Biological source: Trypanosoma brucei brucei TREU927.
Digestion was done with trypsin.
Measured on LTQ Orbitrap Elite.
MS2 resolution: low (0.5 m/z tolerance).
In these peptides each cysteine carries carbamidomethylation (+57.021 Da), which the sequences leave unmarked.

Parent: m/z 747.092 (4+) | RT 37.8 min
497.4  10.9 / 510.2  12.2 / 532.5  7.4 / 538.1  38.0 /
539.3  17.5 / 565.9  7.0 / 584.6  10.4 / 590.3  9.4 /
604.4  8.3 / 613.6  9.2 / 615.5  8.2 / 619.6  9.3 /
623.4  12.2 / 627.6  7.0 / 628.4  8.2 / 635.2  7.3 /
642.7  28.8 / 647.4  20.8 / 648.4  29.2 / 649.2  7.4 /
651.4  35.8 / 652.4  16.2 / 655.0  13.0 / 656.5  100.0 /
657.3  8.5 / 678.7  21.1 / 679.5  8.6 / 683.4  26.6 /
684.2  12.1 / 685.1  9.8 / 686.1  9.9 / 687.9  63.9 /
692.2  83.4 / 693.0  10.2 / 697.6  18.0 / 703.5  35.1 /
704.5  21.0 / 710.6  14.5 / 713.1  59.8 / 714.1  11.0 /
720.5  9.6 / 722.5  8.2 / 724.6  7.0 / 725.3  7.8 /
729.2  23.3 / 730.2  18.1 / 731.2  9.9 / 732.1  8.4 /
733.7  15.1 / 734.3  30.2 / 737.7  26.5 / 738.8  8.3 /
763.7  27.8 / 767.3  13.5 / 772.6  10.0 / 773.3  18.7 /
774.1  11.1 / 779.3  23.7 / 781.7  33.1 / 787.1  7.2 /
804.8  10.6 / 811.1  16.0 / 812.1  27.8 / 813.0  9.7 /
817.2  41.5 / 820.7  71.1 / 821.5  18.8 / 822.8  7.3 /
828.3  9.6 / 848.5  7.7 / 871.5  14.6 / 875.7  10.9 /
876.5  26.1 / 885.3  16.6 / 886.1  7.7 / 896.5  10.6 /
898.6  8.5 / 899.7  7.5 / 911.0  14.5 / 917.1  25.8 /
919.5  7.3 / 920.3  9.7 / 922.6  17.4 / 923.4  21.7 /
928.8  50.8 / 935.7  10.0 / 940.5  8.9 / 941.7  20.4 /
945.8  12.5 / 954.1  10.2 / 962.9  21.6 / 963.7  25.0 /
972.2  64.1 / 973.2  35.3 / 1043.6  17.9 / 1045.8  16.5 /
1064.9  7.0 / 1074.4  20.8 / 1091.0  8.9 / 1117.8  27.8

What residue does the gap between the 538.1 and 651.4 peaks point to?
Here the gap is 113.3, a match for leucine or isoleucine (L/I) with its residue mass of 113.1.

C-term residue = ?
Lysine, i.e. K.

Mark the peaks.
| m/z | ion |
|---|---|
| 656.5 | y11^2 |
| 820.7 | y14^2 |
| 972.2 | y17^2 |
| 713.1 | y12^2 |
| 928.8 | y16^2 |
| 538.1 | b5 |
| 651.4 | b6 |
| 781.7 | b15^2 |
| 734.3 | b7-H2O |
| 763.7 | y13^2 |
| 539.3 | b5 13C |
| 1045.8 | y18^2 |
| 652.4 | b6 13C |
| 896.5 | b9 |
| 722.5 | y6 |
| 919.5 | y16-H2O^2 |

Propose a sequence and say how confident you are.
- YGPGYITSGFSSENTLGYTHMVHDSHK 0.99

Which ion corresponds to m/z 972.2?
The m/z 972.2 peak is y17^2, meaning the last 17 residues (SSENTLGYTHMVHDSHK), charge 2+.

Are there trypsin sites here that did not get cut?
There are none.